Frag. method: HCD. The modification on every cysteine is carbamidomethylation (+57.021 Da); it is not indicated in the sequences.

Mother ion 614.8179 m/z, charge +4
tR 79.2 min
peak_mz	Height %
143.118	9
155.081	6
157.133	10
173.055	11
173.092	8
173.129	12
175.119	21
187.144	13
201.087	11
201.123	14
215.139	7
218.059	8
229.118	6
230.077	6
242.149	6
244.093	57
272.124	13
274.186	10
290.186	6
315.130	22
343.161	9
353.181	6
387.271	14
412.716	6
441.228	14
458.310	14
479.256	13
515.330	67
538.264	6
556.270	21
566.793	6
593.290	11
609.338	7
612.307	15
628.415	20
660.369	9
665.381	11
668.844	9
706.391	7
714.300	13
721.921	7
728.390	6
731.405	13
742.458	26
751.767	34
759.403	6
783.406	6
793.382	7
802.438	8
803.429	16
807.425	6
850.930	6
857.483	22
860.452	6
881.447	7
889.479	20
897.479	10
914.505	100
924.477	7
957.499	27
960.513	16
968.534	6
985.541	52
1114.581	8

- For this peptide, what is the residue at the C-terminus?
  The residue is arginine (R).

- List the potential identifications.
  IEMFHKSLERAEAGDNLGALVR - probable

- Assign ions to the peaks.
    175.12 y1
  215.14 a2
  242.15 internal LGA
  244.09 internal AGD
  272.12 internal AEA
  274.19 y2
  343.16 internal DNL
  387.27 y3
  458.31 y4
  515.33 y5
  628.42 y6
  742.46 y7
  857.48 y8
  897.48 y9-NH3
  914.51 y9
  985.54 y10
  1114.58 y11

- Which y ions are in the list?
  y1, y2, y3, y4, y5, y6, y7, y8, y9, y10 and y11.

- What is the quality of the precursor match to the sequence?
  The mass error is -8.8 ppm, as the calculated m/z is 614.8233.

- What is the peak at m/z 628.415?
  The peak at m/z 628.415 is the ion y6, which here means the last 6 residues (LGALVR), charge 1+.

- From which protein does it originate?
  Elongation factor Tu, mitochondrial (TUFM, P49411), residues 309 to 330.